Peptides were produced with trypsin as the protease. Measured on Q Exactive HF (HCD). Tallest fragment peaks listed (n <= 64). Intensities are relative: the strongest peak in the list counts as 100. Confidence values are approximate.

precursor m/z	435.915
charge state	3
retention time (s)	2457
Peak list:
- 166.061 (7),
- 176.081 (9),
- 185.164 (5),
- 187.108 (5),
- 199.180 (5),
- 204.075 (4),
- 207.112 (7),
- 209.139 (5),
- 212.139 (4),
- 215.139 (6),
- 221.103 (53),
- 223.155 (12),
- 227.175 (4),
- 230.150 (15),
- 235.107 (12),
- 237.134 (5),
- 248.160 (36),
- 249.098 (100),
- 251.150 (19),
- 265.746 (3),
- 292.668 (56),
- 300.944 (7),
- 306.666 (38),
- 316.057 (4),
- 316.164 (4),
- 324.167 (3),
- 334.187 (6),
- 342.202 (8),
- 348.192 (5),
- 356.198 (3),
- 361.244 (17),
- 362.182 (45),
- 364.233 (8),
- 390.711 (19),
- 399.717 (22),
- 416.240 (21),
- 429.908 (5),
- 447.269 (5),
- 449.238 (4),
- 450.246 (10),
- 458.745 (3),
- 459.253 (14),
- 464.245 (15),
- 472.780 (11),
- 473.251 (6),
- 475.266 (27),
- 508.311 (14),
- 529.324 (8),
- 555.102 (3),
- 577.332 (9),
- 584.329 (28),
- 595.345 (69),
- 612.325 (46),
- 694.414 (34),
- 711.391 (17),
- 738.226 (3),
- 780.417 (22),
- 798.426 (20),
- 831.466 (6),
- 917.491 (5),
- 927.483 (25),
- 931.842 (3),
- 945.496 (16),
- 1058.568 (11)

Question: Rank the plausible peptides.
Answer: [Gln->pyro-Glu]-QHILHVSFLTK
Confidence in the match: 99%
Other candidates: nothing close

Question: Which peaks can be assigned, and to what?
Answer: 248.160 y2, 361.244 y3, 508.311 y4, 595.345 y5, 694.414 y6, 831.466 y7, 416.240 y7^2+, 472.780 y8^2+, 529.324 y9^2+, 249.098 b2, 362.182 b3, 475.266 b4, 612.325 b5, 306.666 b5^2+, 711.391 b6, 356.198 b6^2+, 798.426 b7, 399.717 b7^2+, 945.496 b8, 473.251 b8^2+, 1058.568 b9, 230.150 y2-H2O, 577.332 y5-H2O, 780.417 b7-H2O, 390.711 b7-H2O^2+, 927.483 b8-H2O, 464.245 b8-H2O^2+, 221.103 a2, 334.187 a3, 447.269 a4, 584.329 a5, 429.908 p-H2O^3+, 187.108 int VS, 199.180 int IL-CO, 207.112 int SF-CO, 209.139 int HV-CO, 215.139 int LT, 223.155 int HI-CO, 227.175 int IL, 235.107 int SF, 237.134 int HV, 251.150 int HI, 324.167 int HVS, 348.192 int SFL, 364.233 int HIL, 449.238 int SFLT